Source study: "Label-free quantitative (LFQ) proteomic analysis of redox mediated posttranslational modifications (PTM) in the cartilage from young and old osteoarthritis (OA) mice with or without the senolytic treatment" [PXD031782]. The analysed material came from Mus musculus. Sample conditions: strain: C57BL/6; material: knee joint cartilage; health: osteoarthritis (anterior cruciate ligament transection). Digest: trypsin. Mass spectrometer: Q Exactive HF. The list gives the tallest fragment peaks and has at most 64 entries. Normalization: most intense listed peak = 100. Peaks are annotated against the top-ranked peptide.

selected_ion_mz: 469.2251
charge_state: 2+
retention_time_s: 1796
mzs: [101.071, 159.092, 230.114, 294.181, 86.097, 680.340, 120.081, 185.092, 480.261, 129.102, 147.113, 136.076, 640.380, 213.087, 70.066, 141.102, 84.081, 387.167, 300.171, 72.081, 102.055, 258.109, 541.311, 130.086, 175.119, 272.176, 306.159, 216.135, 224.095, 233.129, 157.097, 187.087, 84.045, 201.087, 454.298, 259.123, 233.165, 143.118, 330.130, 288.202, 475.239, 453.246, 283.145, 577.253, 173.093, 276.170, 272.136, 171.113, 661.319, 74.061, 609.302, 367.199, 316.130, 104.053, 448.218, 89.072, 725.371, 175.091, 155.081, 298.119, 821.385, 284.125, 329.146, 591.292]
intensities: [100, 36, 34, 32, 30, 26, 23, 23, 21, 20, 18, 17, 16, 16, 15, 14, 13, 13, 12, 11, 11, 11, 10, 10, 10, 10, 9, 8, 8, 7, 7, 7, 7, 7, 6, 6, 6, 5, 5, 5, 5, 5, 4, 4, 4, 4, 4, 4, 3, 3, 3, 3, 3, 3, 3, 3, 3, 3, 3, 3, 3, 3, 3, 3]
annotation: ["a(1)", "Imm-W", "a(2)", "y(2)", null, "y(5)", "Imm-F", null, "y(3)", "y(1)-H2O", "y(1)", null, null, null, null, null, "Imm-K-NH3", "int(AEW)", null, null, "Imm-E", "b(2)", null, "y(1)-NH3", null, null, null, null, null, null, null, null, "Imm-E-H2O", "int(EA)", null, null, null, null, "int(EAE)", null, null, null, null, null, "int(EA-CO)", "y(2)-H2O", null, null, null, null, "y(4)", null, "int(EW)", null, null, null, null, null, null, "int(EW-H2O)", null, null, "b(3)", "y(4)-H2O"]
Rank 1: (cam)-AEAEWFK
Estimated probability: 70%
Other possibilities: something unlisted (30%)
Precursor neutral mass: 936.436 Da